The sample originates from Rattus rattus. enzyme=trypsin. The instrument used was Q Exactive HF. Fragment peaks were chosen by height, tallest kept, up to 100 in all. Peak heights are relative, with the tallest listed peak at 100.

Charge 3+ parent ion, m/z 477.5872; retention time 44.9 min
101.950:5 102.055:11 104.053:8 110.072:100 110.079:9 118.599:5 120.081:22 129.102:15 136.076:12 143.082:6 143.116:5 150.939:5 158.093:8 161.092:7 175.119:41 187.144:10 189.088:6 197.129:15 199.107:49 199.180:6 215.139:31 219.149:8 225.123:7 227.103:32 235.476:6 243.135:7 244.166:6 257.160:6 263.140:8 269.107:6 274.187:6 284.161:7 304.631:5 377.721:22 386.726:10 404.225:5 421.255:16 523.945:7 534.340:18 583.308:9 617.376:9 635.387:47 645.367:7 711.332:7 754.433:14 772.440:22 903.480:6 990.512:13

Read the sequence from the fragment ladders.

Precursor at m/z 477.5872 and 3+, hence neutral mass 1429.740 Da.

y-ion series, C-terminus onward, starting at 19.018 (water plus a proton):
y1 175.119: +156.101 = R
y2 274.187: +99.068 = V
y3 421.255: +147.068 = F
y4 534.340: +113.085 = L/I
y5 635.387: +101.047 = T
y6 772.440: +137.053 = H
y7 903.480: +131.040 = M
y8 990.512: +87.032 = S
What remains between the final y ion and the whole peptide (MH+)? 440.24 = an unresolved gap

That gives [440.24]SMHTLFVR; these steps do not settle the rest. I and L are not distinguished.

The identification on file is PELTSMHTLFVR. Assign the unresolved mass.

440.24 = PELT (calculated 440.227)
Total: 1429.739 Da calculated, 1429.740 Da from the precursor.

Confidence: almost certain, 99%
Peak annotations: Imm-E = 102.06 | Imm-M = 104.05 | Imm-H = 110.07 | Imm-F = 120.08 | y(1)-17 = 158.09 | int TS-28 = 161.09 | y(1) = 175.12 | int LT-28 = 187.14 | int TS = 189.09 | int LT-18 = 197.13 | a(2) = 199.11 | int LT = 215.14 | int EL-18 = 225.12 | b(2) = 227.10 | int EL = 243.14 | y(2)-17 = 257.16 | int MH = 269.11 | y(2) = 274.19 | y(6)-18(2+) = 377.72 | y(6)(2+) = 386.73 | y(3)-17 = 404.23 | y(3) = 421.26 | y(4) = 534.34 | y(5)-18 = 617.38 | y(5) = 635.39 | y(6)-18 = 754.43 | y(6) = 772.44 | y(7) = 903.48 | y(8) = 990.51